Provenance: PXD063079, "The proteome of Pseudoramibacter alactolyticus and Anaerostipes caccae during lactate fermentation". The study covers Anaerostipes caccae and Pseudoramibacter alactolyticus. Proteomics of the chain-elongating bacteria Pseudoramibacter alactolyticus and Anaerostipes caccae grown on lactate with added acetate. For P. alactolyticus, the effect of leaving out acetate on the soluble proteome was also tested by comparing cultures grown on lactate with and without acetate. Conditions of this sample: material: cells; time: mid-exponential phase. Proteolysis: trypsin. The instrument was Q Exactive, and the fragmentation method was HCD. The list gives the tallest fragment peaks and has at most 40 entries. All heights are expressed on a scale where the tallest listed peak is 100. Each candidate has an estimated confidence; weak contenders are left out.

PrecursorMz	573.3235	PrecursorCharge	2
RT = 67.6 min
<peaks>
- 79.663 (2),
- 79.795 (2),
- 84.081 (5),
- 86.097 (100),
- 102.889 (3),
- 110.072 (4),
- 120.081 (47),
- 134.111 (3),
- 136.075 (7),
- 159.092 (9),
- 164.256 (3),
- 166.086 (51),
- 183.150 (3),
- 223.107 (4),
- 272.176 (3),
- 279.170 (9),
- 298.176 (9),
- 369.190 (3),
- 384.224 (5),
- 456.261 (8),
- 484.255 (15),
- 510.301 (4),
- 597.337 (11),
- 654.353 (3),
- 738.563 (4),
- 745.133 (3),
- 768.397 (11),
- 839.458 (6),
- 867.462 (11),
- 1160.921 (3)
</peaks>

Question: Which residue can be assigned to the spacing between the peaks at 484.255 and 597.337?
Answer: gap=113.082; residue=leucine or isoleucine (L/I); residue mass=113.084

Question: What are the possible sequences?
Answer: SPLWIGGGVIF
Assignment confidence: firm, 99%

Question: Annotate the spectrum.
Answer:
166.086: y1+
279.170: y2+
298.176: b3+
484.255: b4+
597.337: b5+
654.353: b6+
768.397: b8+
867.462: b9+
456.261: a4+
86.097: immonium L/I
120.081: immonium F
159.092: immonium W

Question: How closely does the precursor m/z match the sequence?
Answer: The computed m/z is 573.3213; the error is therefore +3.8 ppm.

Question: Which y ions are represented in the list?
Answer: y1 and y2.

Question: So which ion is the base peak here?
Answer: At m/z 86.097: immonium L/I, corresponding to the immonium ion of leucine or isoleucine.

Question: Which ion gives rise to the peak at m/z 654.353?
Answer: mz=654.353; ion=b6+; description=the first 6 residues (SPLWIG), charge 1+